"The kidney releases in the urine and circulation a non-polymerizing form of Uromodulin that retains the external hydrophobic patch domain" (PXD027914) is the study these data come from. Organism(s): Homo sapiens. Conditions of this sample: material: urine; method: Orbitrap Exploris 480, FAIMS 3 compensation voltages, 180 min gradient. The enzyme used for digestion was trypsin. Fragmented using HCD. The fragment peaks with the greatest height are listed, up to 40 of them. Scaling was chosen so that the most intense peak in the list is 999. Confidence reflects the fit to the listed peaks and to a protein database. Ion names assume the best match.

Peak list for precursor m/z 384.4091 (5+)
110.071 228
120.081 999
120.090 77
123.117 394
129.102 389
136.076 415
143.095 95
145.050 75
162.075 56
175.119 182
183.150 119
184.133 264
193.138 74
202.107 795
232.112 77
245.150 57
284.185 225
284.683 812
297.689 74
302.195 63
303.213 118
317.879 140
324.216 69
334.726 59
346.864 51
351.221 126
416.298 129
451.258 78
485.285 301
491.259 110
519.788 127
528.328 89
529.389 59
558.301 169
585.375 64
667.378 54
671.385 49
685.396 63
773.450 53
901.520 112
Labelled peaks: [(120.081, "Imm-F"), (136.076, "Imm-Y"), (110.071, "Imm-H"), (175.119, "y1+"), (416.298, "y3+"), (519.788, "y9++"), (303.213, "y2+"), (901.520, "y8+"), (451.258, "y8++"), (529.389, "y4+"), (773.450, "y6+"), (346.864, "y9+++")]
Best candidate: FYKELQAHGADELLKR
Conf.: 90%
Next best: -
Modified residues: none; Chemical formula: C87H136N24O25; Mass error: -0.9 ppm; Explained intensity: 34%; Backbone bonds with an ion: 7 of 15; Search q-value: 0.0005; Source protein: Actin-related protein 2/3 complex subunit 2 (ARPC2, O15144); Protein positions: 63-78